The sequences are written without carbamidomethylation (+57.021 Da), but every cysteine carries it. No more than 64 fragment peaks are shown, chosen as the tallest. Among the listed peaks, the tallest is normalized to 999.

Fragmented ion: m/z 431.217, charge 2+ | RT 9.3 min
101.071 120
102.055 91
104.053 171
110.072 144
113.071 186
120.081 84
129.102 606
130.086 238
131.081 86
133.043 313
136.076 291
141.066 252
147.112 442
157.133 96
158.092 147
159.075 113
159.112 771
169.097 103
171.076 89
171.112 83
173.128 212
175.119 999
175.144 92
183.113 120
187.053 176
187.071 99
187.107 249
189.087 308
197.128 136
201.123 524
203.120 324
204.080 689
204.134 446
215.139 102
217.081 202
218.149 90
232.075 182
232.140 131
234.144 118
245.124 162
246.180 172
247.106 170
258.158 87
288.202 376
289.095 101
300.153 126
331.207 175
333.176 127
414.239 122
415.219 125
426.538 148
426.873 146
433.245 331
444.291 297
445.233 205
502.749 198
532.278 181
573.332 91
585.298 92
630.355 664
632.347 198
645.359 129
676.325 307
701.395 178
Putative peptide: CAGEIVGR (almost certain, 99%)
Modifications: only the fixed ones
Share of listed intensity explained: 29%
Bond coverage: 7 of 7
Order not fixed by the main ion series: none
Peak identities: 102.055 [immonium E], 133.043 [a1], 158.092 [y1-NH3], 175.119 [y1], 204.080 [a2], 232.075 [b2], 232.140 [y2], 289.095 [b3], 300.153 [int(GEI)], 331.207 [y3], 444.291 [y4], 573.332 [y5], 630.355 [y6], 701.395 [y7]

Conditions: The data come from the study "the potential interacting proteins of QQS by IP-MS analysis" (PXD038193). The biological source of the sample is Arabidopsis thaliana. Recorded for this sample: material: anthers; time: flower stage 12-15; genotype: wild type; extract: anti-FLAG immunoprecipitation. The proteins underwent trypsin digestion. The peptide ions were fragmented by HCD; the mass spectrometer was LTQ.